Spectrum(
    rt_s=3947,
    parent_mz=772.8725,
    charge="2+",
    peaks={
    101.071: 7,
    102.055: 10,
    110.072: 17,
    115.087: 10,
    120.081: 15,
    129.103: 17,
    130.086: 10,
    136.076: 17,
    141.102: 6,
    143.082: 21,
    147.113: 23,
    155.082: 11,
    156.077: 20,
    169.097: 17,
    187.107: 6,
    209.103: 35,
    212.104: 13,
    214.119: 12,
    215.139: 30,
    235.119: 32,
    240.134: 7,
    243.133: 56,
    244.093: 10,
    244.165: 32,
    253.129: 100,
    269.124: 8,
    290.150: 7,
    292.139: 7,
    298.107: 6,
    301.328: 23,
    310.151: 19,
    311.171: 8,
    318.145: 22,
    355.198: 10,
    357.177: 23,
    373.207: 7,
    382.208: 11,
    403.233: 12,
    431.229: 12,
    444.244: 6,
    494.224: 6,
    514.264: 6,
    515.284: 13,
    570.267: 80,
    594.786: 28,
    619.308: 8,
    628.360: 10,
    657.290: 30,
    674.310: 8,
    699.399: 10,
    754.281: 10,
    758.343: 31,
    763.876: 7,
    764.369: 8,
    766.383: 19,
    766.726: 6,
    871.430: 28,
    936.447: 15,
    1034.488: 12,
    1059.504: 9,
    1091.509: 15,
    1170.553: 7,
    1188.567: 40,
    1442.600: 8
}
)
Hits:
1. IENPGYLTSPGYPH (prob. 0.99)
Modifications: none | Molecular formula: C71H101N17O22 | Calculated mass: 1543.7307 Da | Precursor error: -0.2 ppm | Explained intensity: 60% | Backbone bonds with an ion: 10 of 13 | Source protein: Neuropilin-1 (Nrp1, P97333) | Protein positions: 33-46 | Taxon: Mus musculus | Precursor neutral mass: 1543.730 Da | Specificity: one end was not made by the enzyme
Labelled peaks: 102.055 imm(E), 110.072 imm(H), 136.076 imm(Y), 155.082 internal-PG, 156.077 y1, 212.104 internal-NP, 215.139 a2, 235.119 y2-H2O, 243.133 b2, 244.093 internal-EN, 253.129 y2, 269.124 internal-NPG, 318.145 internal-PGY, 357.177 b3, 431.229 internal-PGYL, 494.224 b5-NH3, 570.267 y5, 594.786 y11^2+, 619.308 internal-PGYLTS, 657.290 y6, 674.310 b6, 758.343 y7, 871.430 y8, 1034.488 y9, 1091.509 y10, 1170.553 y11-H2O, 1188.567 y11

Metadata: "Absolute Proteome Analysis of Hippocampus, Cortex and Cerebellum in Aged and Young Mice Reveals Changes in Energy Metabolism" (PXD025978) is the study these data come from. Taxonomy: Mus musculus. The sample: strain: C57BL/10J; extract: SDS lysate, MED FASP LysC and trypsin digest. The digesting enzyme was trypsin. The spectra come from Q Exactive HF, and fragmentation was by HCD.